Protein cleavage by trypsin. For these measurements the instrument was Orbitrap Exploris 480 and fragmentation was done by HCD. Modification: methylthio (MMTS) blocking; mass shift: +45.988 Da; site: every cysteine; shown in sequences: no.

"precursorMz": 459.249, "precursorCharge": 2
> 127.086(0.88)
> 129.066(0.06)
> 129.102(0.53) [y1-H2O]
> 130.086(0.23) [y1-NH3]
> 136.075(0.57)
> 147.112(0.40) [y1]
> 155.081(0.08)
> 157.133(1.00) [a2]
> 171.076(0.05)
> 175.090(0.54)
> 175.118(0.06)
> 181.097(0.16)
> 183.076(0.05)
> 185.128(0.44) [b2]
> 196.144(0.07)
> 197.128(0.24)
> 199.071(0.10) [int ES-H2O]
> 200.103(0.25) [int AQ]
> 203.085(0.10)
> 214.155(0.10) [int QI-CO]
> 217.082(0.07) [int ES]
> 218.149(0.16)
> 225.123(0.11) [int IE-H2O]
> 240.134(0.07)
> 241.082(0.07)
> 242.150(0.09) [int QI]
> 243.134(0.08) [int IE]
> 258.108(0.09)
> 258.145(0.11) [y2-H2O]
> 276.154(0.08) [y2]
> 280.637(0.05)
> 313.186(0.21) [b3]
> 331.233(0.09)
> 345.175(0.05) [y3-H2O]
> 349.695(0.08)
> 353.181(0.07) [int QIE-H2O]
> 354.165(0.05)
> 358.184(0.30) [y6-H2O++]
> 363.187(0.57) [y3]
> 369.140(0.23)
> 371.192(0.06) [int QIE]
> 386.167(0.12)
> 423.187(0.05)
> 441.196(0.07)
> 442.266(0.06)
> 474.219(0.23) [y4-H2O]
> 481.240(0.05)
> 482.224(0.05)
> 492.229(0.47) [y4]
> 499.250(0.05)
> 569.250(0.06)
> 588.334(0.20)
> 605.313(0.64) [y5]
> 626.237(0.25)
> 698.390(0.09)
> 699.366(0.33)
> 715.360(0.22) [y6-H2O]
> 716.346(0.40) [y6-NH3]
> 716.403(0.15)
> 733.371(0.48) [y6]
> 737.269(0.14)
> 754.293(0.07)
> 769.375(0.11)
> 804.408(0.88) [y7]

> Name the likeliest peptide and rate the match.
LAQIESEK, high